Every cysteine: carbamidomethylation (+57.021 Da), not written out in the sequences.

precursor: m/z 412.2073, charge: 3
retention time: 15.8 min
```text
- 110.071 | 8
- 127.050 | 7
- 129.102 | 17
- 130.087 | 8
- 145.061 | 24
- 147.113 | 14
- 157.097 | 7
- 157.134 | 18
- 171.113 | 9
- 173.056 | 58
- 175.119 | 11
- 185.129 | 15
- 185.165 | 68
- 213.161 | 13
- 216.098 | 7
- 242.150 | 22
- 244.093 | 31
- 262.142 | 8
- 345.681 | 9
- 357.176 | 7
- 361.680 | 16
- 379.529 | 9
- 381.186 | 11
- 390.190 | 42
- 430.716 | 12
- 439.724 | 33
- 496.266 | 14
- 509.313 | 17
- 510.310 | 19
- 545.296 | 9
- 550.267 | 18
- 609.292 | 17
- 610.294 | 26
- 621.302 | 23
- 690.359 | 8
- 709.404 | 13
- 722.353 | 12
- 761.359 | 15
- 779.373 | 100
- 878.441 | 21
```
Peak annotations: 129.10 -> y(1)-H2O, 130.09 -> y(1)-NH3, 145.06 -> a(2), 147.11 -> y(1), 157.10 -> internal VG, 157.13 -> internal AL-CO, 173.06 -> b(2), 185.13 -> internal AL, 185.17 -> internal LV-CO, 213.16 -> internal LV, 216.10 -> a(3), 242.15 -> internal GAL, 244.09 -> b(3), 262.14 -> y(2), 357.18 -> b(4), 361.68 -> y(6) 2+, 381.19 -> y(7)-H2O 2+, 390.19 -> y(7) 2+, 430.72 -> y(8)-H2O 2+, 439.72 -> y(8) 2+, 496.27 -> y(9) 2+, 550.27 -> y(4), 621.30 -> y(5), 722.35 -> y(6), 761.36 -> y(7)-H2O, 779.37 -> y(7), 878.44 -> y(8)
Leading candidate: DGALVGTACKDK
How sure: 0.99
Chemical formula: C50H87N15O19S
Error: -1.8 ppm
Cleavages seen: 9 of 11
Taxon: Homo sapiens
Precursor neutral mass: 1233.600 Da
Residues whose order the peaks leave open: D1-G2, C9-K10

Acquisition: Sample species: Homo sapiens. The protease used was trypsin. Tandem mass spectra were obtained by HCD.